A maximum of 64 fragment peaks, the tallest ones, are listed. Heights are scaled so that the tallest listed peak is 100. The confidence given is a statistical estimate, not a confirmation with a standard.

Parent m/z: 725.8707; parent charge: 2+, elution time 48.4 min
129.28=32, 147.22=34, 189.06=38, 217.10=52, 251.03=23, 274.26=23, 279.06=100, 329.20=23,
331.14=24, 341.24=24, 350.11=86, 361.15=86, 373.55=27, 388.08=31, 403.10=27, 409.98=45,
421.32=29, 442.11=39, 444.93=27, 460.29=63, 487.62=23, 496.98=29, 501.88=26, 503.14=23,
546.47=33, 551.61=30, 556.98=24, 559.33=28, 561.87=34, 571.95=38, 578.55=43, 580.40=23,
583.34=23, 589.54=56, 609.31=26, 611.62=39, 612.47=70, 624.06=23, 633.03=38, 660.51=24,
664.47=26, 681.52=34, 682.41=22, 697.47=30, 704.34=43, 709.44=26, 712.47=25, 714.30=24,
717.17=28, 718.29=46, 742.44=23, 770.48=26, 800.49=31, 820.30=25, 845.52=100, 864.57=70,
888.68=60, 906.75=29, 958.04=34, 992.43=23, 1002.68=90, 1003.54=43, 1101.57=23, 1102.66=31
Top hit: YDAVNYISHGIAK
Probability: 0.99
Not ruled out: none found
Monoisotopic mass: 1449.7252 Da
Cleavages seen: 7 of 12
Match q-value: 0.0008
Protein: ATP-dependent Clp protease ATP-binding subunit ClpA (clpA, A0A1S1P5W2)
Species: Methylorubrum extorquens
Stretches of unproven order: Y1-D2, Y6-I7, S8-G10, I11-A12
Annotation:
m/z 279.06: b2
m/z 1002.68: y9
m/z 350.11: b3
m/z 612.47: y6
m/z 888.68: y8
m/z 1003.54: y9 iso1
m/z 147.22: y1
m/z 129.28: y1-H2O
m/z 551.61: y10++
m/z 421.32: a4
m/z 717.17: precursor-H2O++
m/z 444.93: y8++
m/z 709.44: b6-NH3
m/z 501.88: y9++
m/z 331.14: y3
m/z 1101.57: y10
m/z 251.03: a2

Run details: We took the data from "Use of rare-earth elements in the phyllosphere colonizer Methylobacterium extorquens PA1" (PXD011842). Taxonomy: Methylorubrum extorquens PA1. Conditions of this sample: strain: PA1; material: bacterial cells. Proteolysis: trypsin. Acquisition details: instrument Orbitrap Fusion, fragmentation HCD. Fragment masses are of low resolution, good to about 0.5 m/z.